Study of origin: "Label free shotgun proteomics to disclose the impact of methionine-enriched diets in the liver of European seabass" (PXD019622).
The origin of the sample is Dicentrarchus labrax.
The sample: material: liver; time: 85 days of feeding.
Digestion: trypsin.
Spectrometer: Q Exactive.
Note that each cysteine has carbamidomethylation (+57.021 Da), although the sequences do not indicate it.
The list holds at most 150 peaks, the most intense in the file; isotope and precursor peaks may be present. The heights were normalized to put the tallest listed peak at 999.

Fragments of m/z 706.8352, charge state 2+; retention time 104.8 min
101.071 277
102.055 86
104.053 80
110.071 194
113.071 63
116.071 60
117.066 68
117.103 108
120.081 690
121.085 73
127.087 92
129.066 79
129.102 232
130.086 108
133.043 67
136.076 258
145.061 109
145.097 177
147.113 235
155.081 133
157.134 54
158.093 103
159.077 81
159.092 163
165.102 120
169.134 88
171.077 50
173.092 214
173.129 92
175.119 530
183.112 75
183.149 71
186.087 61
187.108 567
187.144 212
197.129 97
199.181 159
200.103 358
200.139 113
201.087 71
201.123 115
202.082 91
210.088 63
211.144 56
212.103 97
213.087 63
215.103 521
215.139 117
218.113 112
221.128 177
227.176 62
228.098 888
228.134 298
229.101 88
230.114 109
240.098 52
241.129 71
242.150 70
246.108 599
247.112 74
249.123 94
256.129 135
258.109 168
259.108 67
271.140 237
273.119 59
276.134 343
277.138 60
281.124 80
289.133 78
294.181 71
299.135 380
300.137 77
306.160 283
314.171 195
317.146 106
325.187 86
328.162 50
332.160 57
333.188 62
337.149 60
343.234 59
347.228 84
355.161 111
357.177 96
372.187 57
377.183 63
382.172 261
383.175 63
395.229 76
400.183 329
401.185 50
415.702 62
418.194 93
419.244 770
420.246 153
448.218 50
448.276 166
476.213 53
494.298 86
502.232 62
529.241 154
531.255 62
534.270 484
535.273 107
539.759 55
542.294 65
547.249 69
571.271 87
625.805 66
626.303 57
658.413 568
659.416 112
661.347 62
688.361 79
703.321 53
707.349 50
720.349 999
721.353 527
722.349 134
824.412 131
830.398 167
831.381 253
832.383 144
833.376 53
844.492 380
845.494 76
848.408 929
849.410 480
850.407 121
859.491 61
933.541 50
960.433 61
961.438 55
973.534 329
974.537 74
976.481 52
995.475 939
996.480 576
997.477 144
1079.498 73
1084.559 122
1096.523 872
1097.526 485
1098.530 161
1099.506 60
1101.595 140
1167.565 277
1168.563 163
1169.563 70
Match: SGTATFQWDIMR (99%)
PTMs: none
Calculated mass: 1411.6554 Da
Precursor mass error: +0.3 ppm
Intensity explained: 60%
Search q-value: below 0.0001
Residues the ladder does not order: S1-G2
What each peak is: 175.119 is y1 | 306.160 is y2 | 419.244 is y3 | 534.270 is y4 | 720.349 is y5 | 848.408 is y6 | 995.475 is y7 | 1096.523 is y8 | 1167.565 is y9 | 145.061 is b2 | 246.108 is b3 | 317.146 is b4 | 418.194 is b5 | 158.093 is y1-NH3 | 289.133 is y2-NH3 | 703.321 is y5-NH3 | 830.398 is y6-H2O | 831.381 is y6-NH3 | 415.702 is y6-H2O^2 | 1079.498 is y8-NH3 | 539.759 is y8-H2O^2 | 625.805 is y10-H2O^2 | 228.098 is b3-H2O | 299.135 is b4-H2O | 400.183 is b5-H2O | 547.249 is b6-H2O | 117.066 is a2 | 218.113 is a3 | 145.097 is int(TA-CO) | 155.081 is int(TA-H2O) | 159.077 is int(GT) | 173.092 is int(TA) | 212.103 is int(GTA-H2O) | 221.128 is int(TF-CO) | 230.114 is int(GTA) | 249.123 is int(TF) | 276.134 is int(FQ) | 377.183 is int(TFQ) | 448.218 is int(ATFQ) | 101.071 is imm Q | 104.053 is imm M | 120.081 is imm F | 159.092 is imm W | 121.085 is imm F M+1 | 229.101 is b3-H2O M+1 | 247.112 is b3 M+1 | 277.138 is int(FQ) M+1 | 300.137 is b4-H2O M+1 | 401.185 is b5-H2O M+1 | 420.246 is y3 M+1 | 535.273 is y4 M+1 | 626.303 is y10-H2O^2 M+1 | 721.353 is y5 M+1 | 722.349 is y5 M+2 | 832.383 is y6-NH3 M+1 | 849.410 is y6 M+1 | 850.407 is y6 M+2 | 996.480 is y7 M+1 | 997.477 is y7 M+2 | 1097.526 is y8 M+1 | 1098.530 is y8 M+2 | 1168.563 is y9 M+1 | 1169.563 is y9 M+2